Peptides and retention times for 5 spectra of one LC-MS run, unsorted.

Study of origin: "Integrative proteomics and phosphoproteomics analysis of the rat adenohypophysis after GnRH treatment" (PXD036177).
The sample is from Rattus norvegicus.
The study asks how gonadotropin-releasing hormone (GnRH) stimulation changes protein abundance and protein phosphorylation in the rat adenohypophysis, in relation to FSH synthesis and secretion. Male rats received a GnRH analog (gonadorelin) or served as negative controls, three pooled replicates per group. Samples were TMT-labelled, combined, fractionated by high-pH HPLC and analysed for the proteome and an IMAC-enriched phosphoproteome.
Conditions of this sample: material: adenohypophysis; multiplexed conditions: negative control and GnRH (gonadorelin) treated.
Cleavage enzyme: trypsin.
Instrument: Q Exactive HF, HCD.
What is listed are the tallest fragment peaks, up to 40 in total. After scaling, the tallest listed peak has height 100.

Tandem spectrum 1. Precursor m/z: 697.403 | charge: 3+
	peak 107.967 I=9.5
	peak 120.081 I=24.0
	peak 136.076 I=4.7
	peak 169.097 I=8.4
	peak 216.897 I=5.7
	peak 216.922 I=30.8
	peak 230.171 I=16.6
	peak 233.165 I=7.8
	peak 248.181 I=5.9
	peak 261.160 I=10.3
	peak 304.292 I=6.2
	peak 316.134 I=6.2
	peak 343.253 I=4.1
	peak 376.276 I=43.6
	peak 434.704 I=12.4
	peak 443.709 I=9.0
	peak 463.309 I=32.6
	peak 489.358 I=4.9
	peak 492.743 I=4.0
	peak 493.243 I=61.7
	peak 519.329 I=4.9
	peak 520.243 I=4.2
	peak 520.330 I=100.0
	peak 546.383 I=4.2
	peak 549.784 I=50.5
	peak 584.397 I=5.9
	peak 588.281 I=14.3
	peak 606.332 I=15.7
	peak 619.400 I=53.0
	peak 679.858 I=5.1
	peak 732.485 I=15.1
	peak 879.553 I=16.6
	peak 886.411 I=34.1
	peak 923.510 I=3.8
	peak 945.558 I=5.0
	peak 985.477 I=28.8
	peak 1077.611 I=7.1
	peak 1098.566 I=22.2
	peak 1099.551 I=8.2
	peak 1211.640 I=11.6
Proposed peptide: (tmt)-ENDPSNVLLFLVGSK(tmt)
Estimated confidence: firm, 99%
Fragment ions: 120.081 -> immonium F, 230.171 -> tag ion, 233.165 -> internal-LF-CO, 261.160 -> internal-LF, 376.276 -> y1+, 463.309 -> y2+, 520.330 -> y3+, 588.281 -> b3+, 619.400 -> y4+, 732.485 -> y5+, 879.553 -> y6+, 886.411 -> b6+, 985.477 -> b7+, 1098.566 -> b8+, 1211.640 -> b9+
RT (min): 55.2

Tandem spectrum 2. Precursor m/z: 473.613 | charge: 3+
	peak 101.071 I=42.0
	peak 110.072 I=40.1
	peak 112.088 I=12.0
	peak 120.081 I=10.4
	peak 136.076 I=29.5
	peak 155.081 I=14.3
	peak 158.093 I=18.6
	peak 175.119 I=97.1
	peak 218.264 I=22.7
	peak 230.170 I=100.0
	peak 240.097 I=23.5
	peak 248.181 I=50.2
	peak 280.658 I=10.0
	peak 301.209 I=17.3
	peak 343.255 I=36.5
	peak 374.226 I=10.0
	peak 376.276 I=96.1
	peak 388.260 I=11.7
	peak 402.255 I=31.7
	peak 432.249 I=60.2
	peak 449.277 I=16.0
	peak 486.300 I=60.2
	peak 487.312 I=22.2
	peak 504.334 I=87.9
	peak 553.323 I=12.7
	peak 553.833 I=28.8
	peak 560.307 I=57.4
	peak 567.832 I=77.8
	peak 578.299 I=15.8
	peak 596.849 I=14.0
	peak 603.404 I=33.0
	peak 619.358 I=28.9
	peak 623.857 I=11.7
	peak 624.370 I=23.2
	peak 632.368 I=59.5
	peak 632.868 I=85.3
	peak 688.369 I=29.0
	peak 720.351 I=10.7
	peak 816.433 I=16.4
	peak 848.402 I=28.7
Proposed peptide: (tmt)-AMQQQVQK(tmt)
Estimated confidence: firm, 99%
Fragment ions: 101.071 -> immonium Q, 230.170 -> tag ion, 301.209 -> b1+, 376.276 -> y1+, 432.249 -> b2+, 487.312 -> y2-NH3+, 504.334 -> y2+, 560.307 -> b3+, 603.404 -> y3+, 688.369 -> b4+, 816.433 -> b5+
RT (min): 19.6

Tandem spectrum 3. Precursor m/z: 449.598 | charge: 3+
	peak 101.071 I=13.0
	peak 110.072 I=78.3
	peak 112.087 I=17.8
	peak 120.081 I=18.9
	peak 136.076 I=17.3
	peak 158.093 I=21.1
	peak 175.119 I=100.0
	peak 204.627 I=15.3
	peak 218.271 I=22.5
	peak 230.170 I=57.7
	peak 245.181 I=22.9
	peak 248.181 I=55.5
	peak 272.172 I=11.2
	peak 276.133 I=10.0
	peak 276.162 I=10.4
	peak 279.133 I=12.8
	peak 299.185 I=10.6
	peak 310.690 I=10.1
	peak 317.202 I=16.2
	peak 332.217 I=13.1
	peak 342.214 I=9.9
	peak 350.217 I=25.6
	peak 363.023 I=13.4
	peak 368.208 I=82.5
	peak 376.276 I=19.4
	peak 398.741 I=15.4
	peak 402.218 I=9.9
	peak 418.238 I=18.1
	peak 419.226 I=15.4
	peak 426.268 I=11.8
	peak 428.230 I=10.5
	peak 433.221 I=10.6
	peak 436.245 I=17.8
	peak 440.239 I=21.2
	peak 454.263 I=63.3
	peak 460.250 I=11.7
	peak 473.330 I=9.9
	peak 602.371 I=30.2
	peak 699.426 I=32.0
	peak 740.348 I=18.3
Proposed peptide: (tmt)-SHPPPPEK(tmt)
Estimated confidence: good, 90%
Fragment ions: 110.072 -> immonium H, 230.170 -> tag ion, 276.162 -> b3++, 317.202 -> b1+, 350.217 -> y4++, 376.276 -> y1+, 398.741 -> y5++, 426.268 -> a2+, 436.245 -> b2-H2O+, 454.263 -> b2+, 602.371 -> y3+, 699.426 -> y4+
RT (min): 12.5

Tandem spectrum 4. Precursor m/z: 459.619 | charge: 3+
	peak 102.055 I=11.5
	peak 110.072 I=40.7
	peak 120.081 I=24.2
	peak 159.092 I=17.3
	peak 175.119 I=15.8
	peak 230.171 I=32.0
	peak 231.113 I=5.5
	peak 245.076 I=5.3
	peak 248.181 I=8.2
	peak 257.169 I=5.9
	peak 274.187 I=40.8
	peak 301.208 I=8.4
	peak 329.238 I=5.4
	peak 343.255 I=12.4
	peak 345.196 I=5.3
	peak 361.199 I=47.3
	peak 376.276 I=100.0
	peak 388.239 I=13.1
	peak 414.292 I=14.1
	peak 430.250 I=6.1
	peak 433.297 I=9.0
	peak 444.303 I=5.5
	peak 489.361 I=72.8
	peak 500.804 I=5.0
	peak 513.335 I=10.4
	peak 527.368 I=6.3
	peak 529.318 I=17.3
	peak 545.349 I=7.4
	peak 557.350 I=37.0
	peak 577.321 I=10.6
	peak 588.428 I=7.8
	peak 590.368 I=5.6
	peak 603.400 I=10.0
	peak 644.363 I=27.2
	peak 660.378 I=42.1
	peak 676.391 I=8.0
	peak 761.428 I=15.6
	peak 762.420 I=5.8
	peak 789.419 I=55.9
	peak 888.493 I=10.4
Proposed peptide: (tmt)-LTTDEVIK(tmt)
Estimated confidence: firm, 99%
Fragment ions: 102.055 -> immonium E, 230.171 -> tag ion, 343.255 -> b1+, 376.276 -> y1+, 444.303 -> b2+, 489.361 -> y2+, 545.349 -> b3+, 588.428 -> y3+, 660.378 -> b4+, 761.428 -> a5+, 789.419 -> b5+, 888.493 -> b6+
RT (min): 36.3

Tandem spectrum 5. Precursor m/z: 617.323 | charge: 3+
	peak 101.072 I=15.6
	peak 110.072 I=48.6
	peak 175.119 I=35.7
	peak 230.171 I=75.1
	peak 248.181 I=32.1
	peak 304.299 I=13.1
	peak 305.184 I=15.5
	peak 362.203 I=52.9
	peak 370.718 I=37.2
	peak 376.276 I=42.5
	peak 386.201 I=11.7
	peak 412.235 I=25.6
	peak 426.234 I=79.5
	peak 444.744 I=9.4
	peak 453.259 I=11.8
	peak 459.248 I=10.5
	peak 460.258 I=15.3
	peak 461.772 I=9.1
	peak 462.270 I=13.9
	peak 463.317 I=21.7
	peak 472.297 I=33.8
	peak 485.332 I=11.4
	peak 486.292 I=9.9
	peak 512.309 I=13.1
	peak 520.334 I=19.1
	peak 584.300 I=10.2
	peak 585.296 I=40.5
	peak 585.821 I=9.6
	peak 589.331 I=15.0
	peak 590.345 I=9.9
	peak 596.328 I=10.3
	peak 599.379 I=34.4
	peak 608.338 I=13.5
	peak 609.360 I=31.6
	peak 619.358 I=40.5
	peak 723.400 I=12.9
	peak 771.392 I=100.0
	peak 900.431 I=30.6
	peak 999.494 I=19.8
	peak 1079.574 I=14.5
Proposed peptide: (tmt)-IEHNQVEPSQHFR
Estimated confidence: firm, 99%
Fragment ions: 101.072 -> immonium Q, 110.072 -> immonium H, 175.119 -> y1+, 230.171 -> tag ion, 305.184 -> b3++, 362.203 -> b4++, 386.201 -> y6++, 426.234 -> b5++, 459.248 -> y3+, 472.297 -> b2+, 609.360 -> b3+, 723.400 -> b4+, 771.392 -> y6+, 900.431 -> y7+, 999.494 -> y8+, 1079.574 -> b7+
RT (min): 16.8